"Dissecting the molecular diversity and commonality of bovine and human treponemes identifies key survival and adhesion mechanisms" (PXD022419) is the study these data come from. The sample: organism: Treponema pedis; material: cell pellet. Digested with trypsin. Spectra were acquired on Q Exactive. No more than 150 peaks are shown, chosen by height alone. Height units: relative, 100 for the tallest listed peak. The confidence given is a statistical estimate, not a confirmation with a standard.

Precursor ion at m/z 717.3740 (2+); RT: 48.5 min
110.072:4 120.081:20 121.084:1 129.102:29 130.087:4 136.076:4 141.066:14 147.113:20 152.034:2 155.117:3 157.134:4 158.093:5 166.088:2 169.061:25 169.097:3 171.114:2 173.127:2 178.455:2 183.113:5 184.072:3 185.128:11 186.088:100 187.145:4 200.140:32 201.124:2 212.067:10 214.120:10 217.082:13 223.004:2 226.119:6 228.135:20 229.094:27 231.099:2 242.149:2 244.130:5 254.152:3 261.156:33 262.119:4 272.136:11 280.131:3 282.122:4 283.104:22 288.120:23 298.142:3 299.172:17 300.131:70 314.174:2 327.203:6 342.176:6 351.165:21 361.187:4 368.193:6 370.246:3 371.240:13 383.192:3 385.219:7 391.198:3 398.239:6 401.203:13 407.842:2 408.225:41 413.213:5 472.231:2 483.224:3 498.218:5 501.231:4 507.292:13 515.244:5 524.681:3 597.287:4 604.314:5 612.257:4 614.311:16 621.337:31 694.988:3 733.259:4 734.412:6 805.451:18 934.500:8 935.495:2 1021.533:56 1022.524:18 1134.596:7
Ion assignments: y1 147.11; y2 261.16; y3 408.23; y4 507.29; y5 621.34; y7 805.45; y8 934.50; y9 1021.53; b2 186.09; b3 300.13; b4 413.21; y1-18 129.10; y1-17 130.09; y2-17 244.13; y3-17 391.20; y5-17 604.31; b2-17 169.06; b3-18 282.12; b3-17 283.10; b5-17 483.22; b6-17 612.26; a2 158.09; a3 272.14; a4 385.22; AI-28 internal 157.13; IS-28 internal 173.13; IS-18 internal 183.11; AI internal 185.13; NI-28 internal 200.14; IS internal 201.12; NV internal 214.12; SE internal 217.08; NI internal 228.14; NN internal 229.09; FN internal 262.12; SEA internal 288.12; AIN internal 299.17; EAI internal 314.17; INV internal 327.20; NNI internal 342.18; NVF internal 361.19; AINV internal 398.24; ISEA internal 401.20; immonium F 120.08; immonium F isotope 121.08; y8 isotope 935.50
Putative peptide: ANNISEAINVFNK, 99%
Mods: none
Molecular formula: C62H100N18O21
Calculated mass: 1432.7310 Da
Precursor mass error: +1.7 ppm
Bonds covered: 10 of 12
From protein: TPR protein (TPE_1900, S6A8T2)